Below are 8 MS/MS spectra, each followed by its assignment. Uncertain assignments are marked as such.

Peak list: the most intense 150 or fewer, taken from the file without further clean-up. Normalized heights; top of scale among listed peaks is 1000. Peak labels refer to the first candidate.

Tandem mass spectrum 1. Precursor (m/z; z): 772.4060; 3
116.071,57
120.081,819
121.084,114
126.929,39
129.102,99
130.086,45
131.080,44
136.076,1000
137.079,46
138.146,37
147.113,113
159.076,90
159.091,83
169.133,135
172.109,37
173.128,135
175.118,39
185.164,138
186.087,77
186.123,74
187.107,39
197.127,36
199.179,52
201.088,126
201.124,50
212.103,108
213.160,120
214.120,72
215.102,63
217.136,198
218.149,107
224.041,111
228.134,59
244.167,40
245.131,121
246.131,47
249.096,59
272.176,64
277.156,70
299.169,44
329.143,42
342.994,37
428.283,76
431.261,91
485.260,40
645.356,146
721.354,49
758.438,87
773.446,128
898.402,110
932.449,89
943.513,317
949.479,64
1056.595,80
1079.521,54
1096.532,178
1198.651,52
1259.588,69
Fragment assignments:
120.081 → Imm-F
121.084 → Imm-F isotope
129.102 → y1-H2O
130.086 → y1-NH3
136.076 → Imm-Y
137.079 → Imm-Y isotope
147.113 → y1
185.164 → internal VL-CO
186.087 → internal GQ
186.123 → internal NV-CO
187.107 → internal AE(me)-CO
201.124 → y2-NH3
213.160 → internal VL
214.120 → internal NV
215.102 → internal AE(me)
218.149 → y2
228.134 → internal NL
249.096 → b2-NH3
277.156 → internal YL
299.169 → internal LGQ
329.143 → internal AE(me)N
431.261 → y4
645.356 → y6
721.354 → b6
758.438 → y7
932.449 → b8-NH3
943.513 → y9
949.479 → b8
1056.595 → y10
1079.521 → b9-NH3
1096.532 → b9
1259.588 → b10
Top hit: QHVLENLDFYLGQLAE(me)NVAK (85%); none of these (15%)
Cleavages seen: 10 of 19; Measured neutral mass: 2314.196 Da; Order taken from the database: Q1-N6, L7-D8, G12-Q13, A15-E16, N17-V18

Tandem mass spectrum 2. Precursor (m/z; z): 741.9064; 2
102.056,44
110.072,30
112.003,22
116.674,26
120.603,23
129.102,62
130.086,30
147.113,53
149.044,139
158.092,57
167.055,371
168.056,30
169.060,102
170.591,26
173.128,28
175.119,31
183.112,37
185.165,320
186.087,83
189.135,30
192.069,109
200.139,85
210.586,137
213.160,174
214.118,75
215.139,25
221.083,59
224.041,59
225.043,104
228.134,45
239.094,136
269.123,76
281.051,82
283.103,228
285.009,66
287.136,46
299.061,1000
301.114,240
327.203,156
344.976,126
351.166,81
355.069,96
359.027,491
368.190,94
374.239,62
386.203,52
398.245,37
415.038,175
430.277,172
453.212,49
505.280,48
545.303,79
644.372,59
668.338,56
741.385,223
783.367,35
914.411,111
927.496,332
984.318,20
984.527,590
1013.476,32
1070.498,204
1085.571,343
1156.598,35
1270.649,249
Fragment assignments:
185.165 → a2
189.135 → y1
213.160 → b2
269.123 → internal NAT-H2O
287.136 → internal NAT
327.203 → b3
386.203 → internal VNAT
398.245 → b4
430.277 → y3
545.303 → y4
644.372 → y5
927.496 → y7
984.527 → y8
1085.571 → y9
1156.598 → y10
1270.649 → y11
Top hit: IVNATGPWVDQLR(me) (50%); IVNATGPWVD(me)QLR (30%); none of these (20%)
Too few site-determining ions to place the modification firmly.
Measured neutral mass: 1481.798 Da

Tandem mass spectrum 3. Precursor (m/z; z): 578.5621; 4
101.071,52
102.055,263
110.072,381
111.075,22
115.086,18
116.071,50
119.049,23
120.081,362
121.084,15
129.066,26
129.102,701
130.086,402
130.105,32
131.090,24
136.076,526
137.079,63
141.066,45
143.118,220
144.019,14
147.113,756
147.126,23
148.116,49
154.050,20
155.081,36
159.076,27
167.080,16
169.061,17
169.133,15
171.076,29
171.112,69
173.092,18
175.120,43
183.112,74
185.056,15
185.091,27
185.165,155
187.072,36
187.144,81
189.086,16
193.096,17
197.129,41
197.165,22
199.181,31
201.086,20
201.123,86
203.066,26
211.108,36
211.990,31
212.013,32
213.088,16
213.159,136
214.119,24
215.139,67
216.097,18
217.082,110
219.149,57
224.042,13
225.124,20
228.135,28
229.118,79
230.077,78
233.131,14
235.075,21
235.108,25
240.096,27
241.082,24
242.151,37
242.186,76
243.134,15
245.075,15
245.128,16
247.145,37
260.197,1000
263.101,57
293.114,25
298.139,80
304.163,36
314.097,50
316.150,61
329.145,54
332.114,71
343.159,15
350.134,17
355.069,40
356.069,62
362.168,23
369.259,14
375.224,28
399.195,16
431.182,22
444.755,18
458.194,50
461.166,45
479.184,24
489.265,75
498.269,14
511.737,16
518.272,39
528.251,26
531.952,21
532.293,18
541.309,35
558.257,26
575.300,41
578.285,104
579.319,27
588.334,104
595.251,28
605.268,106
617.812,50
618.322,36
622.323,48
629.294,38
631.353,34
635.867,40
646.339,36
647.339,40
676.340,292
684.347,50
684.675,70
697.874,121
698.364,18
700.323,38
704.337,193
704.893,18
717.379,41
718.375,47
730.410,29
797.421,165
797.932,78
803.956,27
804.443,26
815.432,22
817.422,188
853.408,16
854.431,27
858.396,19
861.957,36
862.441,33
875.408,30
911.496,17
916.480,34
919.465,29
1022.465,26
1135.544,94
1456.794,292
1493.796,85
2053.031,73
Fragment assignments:
102.055 → Imm-E
110.072 → Imm-H
111.075 → Imm-H isotope
120.081 → Imm-F
121.084 → Imm-F isotope
129.102 → y1-H2O
130.086 → y1-NH3
130.105 → y1-H2O isotope
131.090 → y1-NH3 isotope
147.113 → y1
148.116 → y1 isotope
159.076 → a2
169.061 → b2-H2O
185.165 → internal VL-CO
187.072 → b2
201.123 → internal EV-CO
211.108 → internal EV-H2O
213.159 → internal VL
214.119 → internal VN
219.149 → internal FV-CO
229.118 → internal EV
230.077 → internal ND
242.186 → y2-H2O
247.145 → internal FV
260.197 → y2
329.145 → internal VND
343.159 → internal EVN
369.259 → internal LVR
375.224 → y3
458.194 → b4
489.265 → y4
518.272 → internal DRFV
531.952 → b14+++
588.334 → y5
605.268 → b5
676.340 → a6
684.347 → b18+++
684.675 → b18+++ isotope
697.874 → y12++
704.337 → b6
717.379 → y6
797.421 → b14++
803.956 → y14++
817.422 → b7
854.431 → y7
861.957 → b15++
911.496 → b16++
916.480 → b8
1456.794 → b13
1493.796 → y13
Top hit: ADDRFVLVLVRGDHEVNDIK picked at isotope +1 (99%)
Cleavages seen: 13 of 19; Measured neutral mass: 2310.219 Da (M+1 peak); Order taken from the database: A1-D2, D3-R4, L9-D13

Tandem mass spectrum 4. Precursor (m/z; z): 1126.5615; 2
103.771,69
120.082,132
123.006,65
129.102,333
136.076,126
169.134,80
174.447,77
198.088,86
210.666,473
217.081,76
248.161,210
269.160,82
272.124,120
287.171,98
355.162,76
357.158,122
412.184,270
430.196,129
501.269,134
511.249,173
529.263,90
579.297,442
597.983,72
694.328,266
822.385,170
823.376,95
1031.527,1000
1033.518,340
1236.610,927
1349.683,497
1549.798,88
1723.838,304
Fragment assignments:
120.082 → Imm-F
129.102 → y1-H2O
198.088 → b3-H2O
217.081 → internal N[+0.9840]T
248.161 → y2
272.124 → internal GVD
412.184 → b5-H2O
430.196 → b5
501.269 → a6
511.249 → b6-H2O
529.263 → b6
579.297 → y5
694.328 → y6
822.385 → y8
1236.610 → y12
1349.683 → y13
1549.798 → y15
1723.838 → y16
Top hit: GTGVDVC[+71.0371]TVIGFPLGAN[+0.9840]TTETK (90%)
Measured neutral mass: 2251.108 Da

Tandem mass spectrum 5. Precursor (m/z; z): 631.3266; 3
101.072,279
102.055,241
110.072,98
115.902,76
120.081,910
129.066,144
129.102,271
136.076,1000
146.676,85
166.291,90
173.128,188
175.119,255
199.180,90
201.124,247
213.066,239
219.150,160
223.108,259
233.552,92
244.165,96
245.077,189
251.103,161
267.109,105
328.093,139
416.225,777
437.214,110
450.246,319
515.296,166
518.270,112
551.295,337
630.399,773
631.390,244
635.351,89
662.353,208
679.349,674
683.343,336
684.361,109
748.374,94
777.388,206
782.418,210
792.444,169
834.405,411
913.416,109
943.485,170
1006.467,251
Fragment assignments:
101.072 → Imm-Q
102.055 → a1
110.072 → Imm-H
120.081 → Imm-F
175.119 → y1
267.109 → b2
437.214 → b4
450.246 → y4
518.270 → b5-H2O
551.295 → y5
679.349 → y6
683.343 → b6
782.418 → b7
792.444 → y7
Top hit: EHGIVFVADEIQTGFAR picked at isotope +3 (99%)
Cleavages seen: 9 of 16; Measured neutral mass: 1890.958 Da (M+3 peak); Order taken from the database: E1-H2, G3-I4, V5-F6, A8-E10, G14-A16

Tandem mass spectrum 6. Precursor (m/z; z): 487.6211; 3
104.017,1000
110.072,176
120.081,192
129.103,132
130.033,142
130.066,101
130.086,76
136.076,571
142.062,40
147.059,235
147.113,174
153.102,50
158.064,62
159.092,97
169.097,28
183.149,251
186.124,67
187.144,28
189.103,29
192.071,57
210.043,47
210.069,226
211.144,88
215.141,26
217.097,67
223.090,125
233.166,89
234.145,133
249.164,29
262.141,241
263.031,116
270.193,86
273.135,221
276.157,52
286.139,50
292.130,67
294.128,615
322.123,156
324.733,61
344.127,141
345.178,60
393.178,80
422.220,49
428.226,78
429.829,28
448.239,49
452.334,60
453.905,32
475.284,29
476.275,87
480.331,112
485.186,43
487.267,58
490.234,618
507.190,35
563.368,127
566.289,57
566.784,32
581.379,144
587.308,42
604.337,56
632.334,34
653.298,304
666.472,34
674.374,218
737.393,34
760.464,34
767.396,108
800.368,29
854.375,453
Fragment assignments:
129.103 → y1-H2O
130.086 → y1-NH3
136.076 → Imm-Y
147.113 → y1
234.145 → y2
270.193 → b2
345.178 → y3-H2O
452.334 → a4
476.275 → y4
480.331 → b4
563.368 → b5-H2O
581.379 → b5
587.308 → y5-NH3
604.337 → y5
767.396 → y6
Top hit: RLPLTLYQIQ(deam)SK (95%)
Cleavages seen: 8 of 11; Measured neutral mass: 1459.841 Da; Order taken from the database: R1-L2, P3-L4, I9-Q10

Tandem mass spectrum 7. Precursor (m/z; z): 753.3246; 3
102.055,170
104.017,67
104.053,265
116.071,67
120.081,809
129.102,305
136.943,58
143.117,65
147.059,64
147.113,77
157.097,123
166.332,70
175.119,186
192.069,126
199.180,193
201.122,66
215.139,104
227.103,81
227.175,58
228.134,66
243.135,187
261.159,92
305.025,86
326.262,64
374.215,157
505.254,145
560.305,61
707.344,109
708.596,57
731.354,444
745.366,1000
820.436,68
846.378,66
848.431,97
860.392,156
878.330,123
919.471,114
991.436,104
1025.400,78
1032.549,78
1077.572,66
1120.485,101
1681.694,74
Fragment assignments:
102.055 → Imm-E
104.053 → Imm-M
120.081 → Imm-F
175.119 → y1
215.139 → internal LE-CO
243.135 → internal LE
261.159 → internal FL
374.215 → y3
505.254 → y4
745.366 → y6
860.392 → y7
878.330 → b7
991.436 → y8
1025.400 → b8
1120.485 → y9
Top hit: KMDENMEFLEMDPE(me)MAQR (70%); KMDENMEFLEMD(me)PEMAQR (15%); none of these (15%)
Too few site-determining ions to place the modification firmly.
Measured neutral mass: 2256.952 Da

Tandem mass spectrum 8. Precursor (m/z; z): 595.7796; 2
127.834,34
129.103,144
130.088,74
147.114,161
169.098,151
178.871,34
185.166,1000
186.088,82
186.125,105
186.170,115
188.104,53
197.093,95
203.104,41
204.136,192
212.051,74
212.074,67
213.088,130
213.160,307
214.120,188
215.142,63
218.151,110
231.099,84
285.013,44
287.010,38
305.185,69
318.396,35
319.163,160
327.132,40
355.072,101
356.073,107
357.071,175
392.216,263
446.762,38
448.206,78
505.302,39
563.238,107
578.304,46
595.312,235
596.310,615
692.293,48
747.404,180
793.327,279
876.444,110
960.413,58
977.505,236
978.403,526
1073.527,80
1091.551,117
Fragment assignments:
129.103 → y1-H2O
130.088 → y1-NH3
147.114 → y1
185.166 → a2
186.088 → internal GQ
186.125 → y2-H2O
186.170 → a2 isotope
203.104 → internal TE-CO
204.136 → y2
213.088 → internal TE-H2O
213.160 → b2
231.099 → internal TE
319.163 → y3
448.206 → y4
563.238 → y5
793.327 → y7
978.403 → y9
Top hit: LVGQTEDEN(deam)GK (99%)
Cleavages seen: 7 of 10; Measured neutral mass: 1189.545 Da; Order taken from the database: L1-V2, G3-Q4, T5-E6

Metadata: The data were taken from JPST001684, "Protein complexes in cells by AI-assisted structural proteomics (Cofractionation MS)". The sample was obtained from Bacillus subtilis subsp. subtilis str. 168. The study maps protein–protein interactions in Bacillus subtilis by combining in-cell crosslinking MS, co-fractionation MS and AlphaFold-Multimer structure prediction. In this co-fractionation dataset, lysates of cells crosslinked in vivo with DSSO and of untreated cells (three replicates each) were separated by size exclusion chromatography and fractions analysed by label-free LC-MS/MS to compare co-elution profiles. Digestion was done with trypsin. Run on Q Exactive.